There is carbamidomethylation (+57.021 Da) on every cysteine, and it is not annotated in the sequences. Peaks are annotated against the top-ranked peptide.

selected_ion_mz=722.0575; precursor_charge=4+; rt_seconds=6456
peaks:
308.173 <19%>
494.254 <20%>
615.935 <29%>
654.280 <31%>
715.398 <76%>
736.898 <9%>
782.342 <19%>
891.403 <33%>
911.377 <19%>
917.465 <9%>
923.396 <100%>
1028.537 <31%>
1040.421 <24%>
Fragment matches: y15++ = 923.40, y15+++ = 615.94, b3 +HAV = 308.17, b4 +W = 494.25, b5 +C = 654.28, b6 +Q = 782.34, b7 +E = 911.38, b8 +E = 1040.42, y15-CH4SO++ = 891.40
Top hit: HAVWCQEEPMNQGAWYSSQHHM[Oxidation]R (50%) / HAVWCQEEPM[Oxidation]NQGAWYSSQHHMR (40%)
Source protein: 2-oxoglutarate dehydrogenase E1 component (sucA, Q88FA9); Neutral mass: 2884.201 Da

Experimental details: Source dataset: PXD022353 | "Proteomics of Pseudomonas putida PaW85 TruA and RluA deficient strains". Source organism: Pseudomonas putida KT2440. Experimental condition: strain: PaW85 (KT2440 isogenic); material: whole cells; genotype: rluA deletion; medium: M9 glucose + casamino acids; time: mid-log phase. Protein digestion was performed with trypsin. Recorded on LTQ Orbitrap XL.